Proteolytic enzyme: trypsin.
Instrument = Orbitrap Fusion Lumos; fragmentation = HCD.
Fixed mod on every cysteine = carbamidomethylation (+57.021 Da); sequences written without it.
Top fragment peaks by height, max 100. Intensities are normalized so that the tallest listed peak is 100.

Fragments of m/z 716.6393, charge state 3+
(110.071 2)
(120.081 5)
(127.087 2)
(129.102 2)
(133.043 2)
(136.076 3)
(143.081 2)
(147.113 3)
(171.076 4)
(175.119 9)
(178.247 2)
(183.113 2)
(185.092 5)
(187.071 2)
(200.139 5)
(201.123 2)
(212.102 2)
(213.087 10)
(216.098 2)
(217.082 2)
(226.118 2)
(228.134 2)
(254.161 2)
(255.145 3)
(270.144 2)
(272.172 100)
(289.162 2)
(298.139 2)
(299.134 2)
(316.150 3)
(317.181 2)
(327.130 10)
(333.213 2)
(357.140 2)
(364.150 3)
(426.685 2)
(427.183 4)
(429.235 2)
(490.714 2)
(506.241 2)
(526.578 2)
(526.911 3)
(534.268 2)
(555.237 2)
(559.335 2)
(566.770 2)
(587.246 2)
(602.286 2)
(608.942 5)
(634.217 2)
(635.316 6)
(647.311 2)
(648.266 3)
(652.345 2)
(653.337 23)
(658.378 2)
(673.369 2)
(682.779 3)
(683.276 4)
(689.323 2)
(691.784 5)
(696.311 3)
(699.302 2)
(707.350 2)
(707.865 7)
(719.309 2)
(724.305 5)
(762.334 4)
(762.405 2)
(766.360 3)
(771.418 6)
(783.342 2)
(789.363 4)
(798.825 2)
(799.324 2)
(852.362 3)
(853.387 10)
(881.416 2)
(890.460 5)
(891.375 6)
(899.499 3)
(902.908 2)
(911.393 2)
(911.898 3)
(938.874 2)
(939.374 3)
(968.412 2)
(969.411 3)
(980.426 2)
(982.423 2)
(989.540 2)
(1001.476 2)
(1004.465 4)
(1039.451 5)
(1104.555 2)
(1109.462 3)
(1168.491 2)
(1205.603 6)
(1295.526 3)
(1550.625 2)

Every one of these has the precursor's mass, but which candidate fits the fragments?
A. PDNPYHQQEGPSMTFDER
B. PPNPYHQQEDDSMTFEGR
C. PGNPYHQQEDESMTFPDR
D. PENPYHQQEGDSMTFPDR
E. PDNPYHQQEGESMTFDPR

Candidate E, PDNPYHQQEGESMTFDPR.

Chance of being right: 0.99
Annotation: imm. H 110.071, imm. F 120.081, imm. Y 136.076, y1 175.119, a2 185.092, internal-EG 187.071, internal-NP 212.102, b2 213.087, internal-ES 217.082, y2-H2O 254.161, y2-NH3 255.145, y2 272.172, a3 299.134, b3 327.130, internal-TFD 364.150, b7^2 426.685, b8^2 490.714, y4 534.268, b9^2 555.237, b5 587.246, y5 635.316, b11^2 648.266, b12-H2O^2 682.779, b12-NH3^2 683.276, b12^2 691.784, a6 696.311, b6 724.305, y6 766.360, internal-PYHQQE 783.342, b14-H2O^2 798.825, b14-H2O^2 M+1 799.324, b7 852.362, y7 853.387, y15^2 911.393, y15^2 M+1 911.898, b16^2 938.874, b16^2 M+1 939.374, y16^2 968.412, b8 980.426, y8 982.423, y9 1039.451, b9 1109.462, y10 1168.491, b11 1295.526